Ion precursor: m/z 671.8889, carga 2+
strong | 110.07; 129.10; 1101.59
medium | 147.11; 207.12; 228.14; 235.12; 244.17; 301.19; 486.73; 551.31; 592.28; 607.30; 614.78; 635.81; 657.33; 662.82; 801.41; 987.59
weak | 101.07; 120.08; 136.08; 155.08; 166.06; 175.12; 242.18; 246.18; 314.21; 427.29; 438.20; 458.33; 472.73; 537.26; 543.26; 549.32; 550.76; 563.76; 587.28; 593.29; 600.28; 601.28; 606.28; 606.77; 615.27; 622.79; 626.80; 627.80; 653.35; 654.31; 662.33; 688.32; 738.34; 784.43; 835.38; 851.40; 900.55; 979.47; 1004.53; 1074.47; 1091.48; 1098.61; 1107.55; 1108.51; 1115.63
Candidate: AGVQSGTNAVLVVK
Assignment confidence: fairly confident, 90%
Modifications: none
Monoisotopic mass: 1341.7616 Da
Precursor error: +1.2 ppm
Matched intensity: 24%
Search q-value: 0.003
Observed mass: 1341.763 Da
Order not shown by the fragments: A1-V3, G6-V10, L11-V12
Fragment matches:
101.07  a2
129.10  y1-H2O
147.11  y1
228.14  b3
246.18  y2
458.33  y4
549.32  y11-H2O^2
900.55  y9
987.59  y10
1098.61  y11-NH3

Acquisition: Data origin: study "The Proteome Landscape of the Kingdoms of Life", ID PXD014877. Sample conditions: organism: Gallus gallus; fraction: high-pH fraction 7. For digestion, trypsin was used. The measurements used Q Exactive as the mass spectrometer and HCD for fragmentation.